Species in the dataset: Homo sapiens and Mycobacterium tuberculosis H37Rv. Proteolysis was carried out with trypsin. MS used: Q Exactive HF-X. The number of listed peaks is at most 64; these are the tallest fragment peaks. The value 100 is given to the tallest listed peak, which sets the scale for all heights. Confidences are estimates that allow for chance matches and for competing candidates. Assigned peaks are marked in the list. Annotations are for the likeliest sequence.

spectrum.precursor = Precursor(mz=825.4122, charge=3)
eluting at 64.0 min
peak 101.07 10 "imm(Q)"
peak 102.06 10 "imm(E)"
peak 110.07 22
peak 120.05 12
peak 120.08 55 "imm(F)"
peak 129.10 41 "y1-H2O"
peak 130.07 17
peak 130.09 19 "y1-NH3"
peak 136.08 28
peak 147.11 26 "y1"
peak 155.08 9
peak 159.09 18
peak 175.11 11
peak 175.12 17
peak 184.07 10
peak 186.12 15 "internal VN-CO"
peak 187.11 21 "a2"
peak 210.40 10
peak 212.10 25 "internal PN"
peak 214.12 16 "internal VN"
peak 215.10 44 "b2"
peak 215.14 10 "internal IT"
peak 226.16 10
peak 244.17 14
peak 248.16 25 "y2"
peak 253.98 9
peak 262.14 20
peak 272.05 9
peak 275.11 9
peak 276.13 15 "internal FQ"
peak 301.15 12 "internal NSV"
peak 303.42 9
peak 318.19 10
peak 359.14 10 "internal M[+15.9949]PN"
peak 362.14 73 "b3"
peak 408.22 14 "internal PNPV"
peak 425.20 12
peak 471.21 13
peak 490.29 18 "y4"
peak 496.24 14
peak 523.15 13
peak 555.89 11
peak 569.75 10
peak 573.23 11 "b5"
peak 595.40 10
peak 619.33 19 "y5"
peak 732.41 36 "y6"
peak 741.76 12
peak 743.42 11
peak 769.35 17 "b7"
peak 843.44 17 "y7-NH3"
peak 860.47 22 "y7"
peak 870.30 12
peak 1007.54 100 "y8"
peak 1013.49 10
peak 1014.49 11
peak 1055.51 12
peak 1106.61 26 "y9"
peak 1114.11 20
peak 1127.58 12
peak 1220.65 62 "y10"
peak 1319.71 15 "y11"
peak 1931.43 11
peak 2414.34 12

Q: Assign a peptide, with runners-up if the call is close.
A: DVM[+15.9949]PNPVANNSVNVFQIEEITK
Confidence: very strong, 99%

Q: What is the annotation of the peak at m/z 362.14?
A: The peak at m/z 362.14 belongs to b3, i.e. the first 3 residues (DVM), charge 1+.

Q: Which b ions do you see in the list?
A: b2, b3, b5 and b7.

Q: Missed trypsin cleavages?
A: Missed sites: 0.

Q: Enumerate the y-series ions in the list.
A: y1, y2, y4, y5, y6, y7, y8, y9, y10 and y11.